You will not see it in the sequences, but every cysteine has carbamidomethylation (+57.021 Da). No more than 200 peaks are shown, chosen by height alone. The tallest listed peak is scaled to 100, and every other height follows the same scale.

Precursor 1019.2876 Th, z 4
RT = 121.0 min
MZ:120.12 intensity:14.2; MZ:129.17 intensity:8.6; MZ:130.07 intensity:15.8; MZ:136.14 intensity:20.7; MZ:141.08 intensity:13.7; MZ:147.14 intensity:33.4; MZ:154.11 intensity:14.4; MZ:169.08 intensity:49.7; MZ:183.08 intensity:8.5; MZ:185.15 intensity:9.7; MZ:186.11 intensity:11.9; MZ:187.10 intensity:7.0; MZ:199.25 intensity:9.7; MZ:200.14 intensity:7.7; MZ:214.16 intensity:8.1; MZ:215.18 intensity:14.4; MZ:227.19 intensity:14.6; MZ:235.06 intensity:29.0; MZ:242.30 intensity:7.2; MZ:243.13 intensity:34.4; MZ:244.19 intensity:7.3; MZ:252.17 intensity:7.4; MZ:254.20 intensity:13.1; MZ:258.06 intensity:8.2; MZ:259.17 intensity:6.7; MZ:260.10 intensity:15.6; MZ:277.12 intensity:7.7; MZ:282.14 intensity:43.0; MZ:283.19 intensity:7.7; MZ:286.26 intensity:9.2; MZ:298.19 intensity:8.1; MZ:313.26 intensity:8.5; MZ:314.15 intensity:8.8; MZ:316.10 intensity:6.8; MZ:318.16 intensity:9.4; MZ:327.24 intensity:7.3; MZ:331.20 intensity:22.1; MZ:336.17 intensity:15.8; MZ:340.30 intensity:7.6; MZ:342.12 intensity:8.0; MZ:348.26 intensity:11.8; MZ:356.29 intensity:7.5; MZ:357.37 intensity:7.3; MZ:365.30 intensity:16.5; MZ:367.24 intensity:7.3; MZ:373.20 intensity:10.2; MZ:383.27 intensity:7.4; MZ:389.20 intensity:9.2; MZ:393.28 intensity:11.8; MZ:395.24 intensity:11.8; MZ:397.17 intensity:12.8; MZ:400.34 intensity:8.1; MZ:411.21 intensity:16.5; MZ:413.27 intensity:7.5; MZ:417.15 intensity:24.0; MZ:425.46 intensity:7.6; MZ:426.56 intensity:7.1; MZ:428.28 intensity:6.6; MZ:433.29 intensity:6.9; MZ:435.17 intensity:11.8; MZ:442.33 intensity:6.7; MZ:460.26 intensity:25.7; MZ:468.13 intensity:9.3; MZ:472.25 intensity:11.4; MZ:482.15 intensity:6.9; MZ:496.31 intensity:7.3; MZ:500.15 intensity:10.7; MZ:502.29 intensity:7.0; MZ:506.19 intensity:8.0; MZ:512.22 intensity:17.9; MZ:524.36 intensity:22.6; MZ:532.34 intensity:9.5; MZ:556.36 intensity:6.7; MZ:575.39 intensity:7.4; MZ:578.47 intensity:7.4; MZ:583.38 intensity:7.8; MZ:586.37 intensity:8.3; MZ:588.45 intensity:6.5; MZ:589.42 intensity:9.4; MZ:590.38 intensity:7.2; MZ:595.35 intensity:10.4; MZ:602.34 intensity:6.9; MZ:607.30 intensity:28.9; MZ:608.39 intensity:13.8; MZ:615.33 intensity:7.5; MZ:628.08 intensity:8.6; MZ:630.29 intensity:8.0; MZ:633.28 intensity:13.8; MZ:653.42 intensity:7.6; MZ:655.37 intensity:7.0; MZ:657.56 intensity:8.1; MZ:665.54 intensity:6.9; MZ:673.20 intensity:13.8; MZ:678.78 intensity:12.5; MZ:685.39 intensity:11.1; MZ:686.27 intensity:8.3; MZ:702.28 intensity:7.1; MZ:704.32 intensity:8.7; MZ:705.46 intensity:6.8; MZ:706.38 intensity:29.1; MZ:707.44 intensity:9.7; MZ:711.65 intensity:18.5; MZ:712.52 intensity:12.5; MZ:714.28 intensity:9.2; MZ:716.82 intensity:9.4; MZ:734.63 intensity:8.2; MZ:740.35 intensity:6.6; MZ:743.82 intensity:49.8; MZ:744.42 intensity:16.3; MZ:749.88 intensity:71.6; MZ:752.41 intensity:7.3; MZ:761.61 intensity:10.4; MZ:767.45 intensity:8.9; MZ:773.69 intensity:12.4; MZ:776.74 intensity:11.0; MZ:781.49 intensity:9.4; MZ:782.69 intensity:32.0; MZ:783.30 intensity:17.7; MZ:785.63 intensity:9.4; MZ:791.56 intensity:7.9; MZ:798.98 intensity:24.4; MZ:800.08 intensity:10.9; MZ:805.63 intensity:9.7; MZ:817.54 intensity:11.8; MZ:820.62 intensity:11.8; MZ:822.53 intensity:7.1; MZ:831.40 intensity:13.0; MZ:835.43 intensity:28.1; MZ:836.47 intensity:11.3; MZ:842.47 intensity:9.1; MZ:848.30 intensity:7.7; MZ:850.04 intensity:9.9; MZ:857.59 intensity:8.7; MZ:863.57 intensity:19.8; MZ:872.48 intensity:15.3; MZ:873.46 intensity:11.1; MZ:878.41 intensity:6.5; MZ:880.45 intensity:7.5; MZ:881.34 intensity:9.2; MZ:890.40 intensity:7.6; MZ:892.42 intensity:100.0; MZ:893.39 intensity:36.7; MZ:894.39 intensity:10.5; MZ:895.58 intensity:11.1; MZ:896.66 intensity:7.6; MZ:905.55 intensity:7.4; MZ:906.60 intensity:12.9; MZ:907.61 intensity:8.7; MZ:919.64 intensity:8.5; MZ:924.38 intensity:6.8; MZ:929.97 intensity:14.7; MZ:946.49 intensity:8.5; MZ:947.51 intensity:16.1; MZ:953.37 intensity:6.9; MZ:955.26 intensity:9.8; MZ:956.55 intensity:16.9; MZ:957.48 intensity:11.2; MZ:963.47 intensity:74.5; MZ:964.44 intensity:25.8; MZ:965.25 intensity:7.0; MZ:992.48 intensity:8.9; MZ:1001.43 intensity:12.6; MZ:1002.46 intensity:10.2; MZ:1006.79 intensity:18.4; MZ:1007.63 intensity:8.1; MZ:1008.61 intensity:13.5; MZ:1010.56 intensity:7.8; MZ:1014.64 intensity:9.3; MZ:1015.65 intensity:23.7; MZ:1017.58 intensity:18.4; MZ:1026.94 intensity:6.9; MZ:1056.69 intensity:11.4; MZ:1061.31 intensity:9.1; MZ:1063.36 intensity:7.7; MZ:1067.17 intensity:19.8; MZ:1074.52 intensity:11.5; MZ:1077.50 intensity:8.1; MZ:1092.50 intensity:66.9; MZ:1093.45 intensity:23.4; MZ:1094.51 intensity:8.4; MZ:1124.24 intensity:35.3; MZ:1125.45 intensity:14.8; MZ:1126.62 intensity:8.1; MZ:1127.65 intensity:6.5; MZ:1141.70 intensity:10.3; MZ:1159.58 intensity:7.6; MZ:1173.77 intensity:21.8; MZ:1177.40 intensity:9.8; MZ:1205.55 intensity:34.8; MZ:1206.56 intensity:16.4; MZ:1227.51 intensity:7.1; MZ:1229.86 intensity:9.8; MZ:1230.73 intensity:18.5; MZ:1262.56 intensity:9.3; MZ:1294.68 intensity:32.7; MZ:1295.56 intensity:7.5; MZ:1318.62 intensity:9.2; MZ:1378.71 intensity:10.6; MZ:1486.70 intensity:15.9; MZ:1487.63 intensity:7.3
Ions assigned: 147.14: y1 +K | 260.10: y2 +I | 331.20: y3 +A | 460.26: y4 +E | 607.30: y5 +F | 706.38: y6 +V | 835.43: y7 +E | 892.42: y8 +G | 963.47: y9 +A | 1092.50: y10 +E | 1205.55: y11 +L | 1318.62: y12 +I | 1486.70: y14 +PA | 235.06: b2 +SM[Oxidation] | 336.17: b3 +T | 435.17: b4 +V | 831.40: b15 2+ | 1067.17: b19 2+ | 1124.24: b20 2+ +N | 749.88: b20 3+ | 1173.77: b21 2+ +V | 782.69: b21 3+ | 1294.68: b23 2+ +IE | 1378.71: b25 2+ +PA | 130.07: y1-NH3 | 243.13: y2-NH3 | 314.15: y3-NH3 | 946.49: y9-NH3 | 1074.52: y10-H2O | 417.15: b4-H2O | 743.82: y14 2+ or b20-H2O 3+ | 120.12: imm(F) | 608.39: y5 M+1 | 707.44: y6 M+1 | 836.47: y7 M+1 | 893.39: y8 M+1 | 964.44: y9 M+1 | 1093.45: y10 M+1 | 1206.56: y11 M+1 | 1487.63: y14 M+1
Proposed peptides:
* SM[Oxidation]TVTTM[Oxidation]GQRPTKPLPFQVNVIEPAILEAGEVFEAIK | 99%
Molecular formula: C182H297N45O56S2; Calculated monoisotopic mass: 4073.1217 Da; Mass error: -0.1 ppm; Bond coverage: 20 of 36; Organism: Salmonella phage; Observed mass: 4073.121 Da; Residues whose order the peaks leave open: S1-M2, T5-L15, P16-V19, I22-E23, P24-A25

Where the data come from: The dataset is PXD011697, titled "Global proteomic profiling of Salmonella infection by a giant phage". The specimen is from Salmonella phage SPN3US. Experimental condition: material: cells; medium: M9CA medium with glucose. The digestion used trypsin. Analysis was carried out on Orbitrap Fusion Lumos. Expect fragment mass errors of up to 0.5 m/z.